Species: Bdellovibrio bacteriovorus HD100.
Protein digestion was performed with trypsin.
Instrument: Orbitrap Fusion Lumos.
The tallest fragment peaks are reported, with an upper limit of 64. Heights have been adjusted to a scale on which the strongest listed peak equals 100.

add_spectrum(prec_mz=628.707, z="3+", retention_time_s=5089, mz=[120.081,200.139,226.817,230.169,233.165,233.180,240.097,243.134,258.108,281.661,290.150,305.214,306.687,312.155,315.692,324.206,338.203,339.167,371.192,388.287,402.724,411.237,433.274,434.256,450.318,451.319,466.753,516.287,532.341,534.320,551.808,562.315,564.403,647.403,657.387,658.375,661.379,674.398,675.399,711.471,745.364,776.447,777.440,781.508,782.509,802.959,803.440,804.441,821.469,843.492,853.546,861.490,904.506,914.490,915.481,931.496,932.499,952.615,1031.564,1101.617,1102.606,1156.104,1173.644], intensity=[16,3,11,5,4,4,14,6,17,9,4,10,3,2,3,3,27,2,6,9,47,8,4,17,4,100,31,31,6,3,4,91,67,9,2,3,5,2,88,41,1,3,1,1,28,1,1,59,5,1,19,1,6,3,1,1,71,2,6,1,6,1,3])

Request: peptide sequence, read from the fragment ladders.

Since the precursor at m/z 628.707 has charge 3+, its neutral mass is 1883.099 Da.

y ions in order from the C-terminus, measured from water plus a proton (19.018):
y1 451.319: +432.301 = K(+304.21)
y2 564.403: +113.084 = L/I
y3 711.471: +147.068 = F
y4 782.509: +71.038 = A
y5 853.546: +71.037 = A
y6 952.615: +99.069 = V
Remainder from the last y ion to MH+: 931.49 = a gap that this step does not resolve

From a start of one proton (1.007), the b ions read from the N-terminal end:
b1 434.256: +433.249 = E with the terminal +304.21
b2 562.315: +128.059 = Q
b3 675.399: +113.084 = L/I
b4 804.441: +129.042 = E
b5 932.499: +128.058 = Q
b6 1031.564: +99.065 = V
b7 1102.606: +71.042 = A
b8 1173.644: +71.038 = A
The gap from the last b ion to the whole peptide (MH+, less water) is 692.45, which corresponds to a gap that this step does not resolve

[TMTpro]-EQIEQVAAFLK[TMTpro] is the matched peptide, and its calculated mass is 1883.101 Da. The steps do not tell L from I, so the letters chosen there are not shown by the ladders.

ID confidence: very high
Ions assigned:
451.32: y_1
562.32: b_2
675.40: b_3
932.50: b_5
564.40: y_2
804.44: b_4
711.47: y_3
782.51: y_4
853.55: y_5
434.26: b_1
258.11: internal-EQ
120.08: Imm-F
240.10: internal-EQ-H2O
305.21: cleaved tag
647.40: a_3
1031.56: b_6
1102.61: b_7
243.13: internal-IE
904.51: a_5
371.19: internal-QIE
290.15: internal-AAF
1173.64: b_8
534.32: a_2
658.38: b_3-NH3
914.49: b_5-H2O
776.45: a_4
952.62: y_6
657.39: b_3-H2O
915.48: b_5-NH3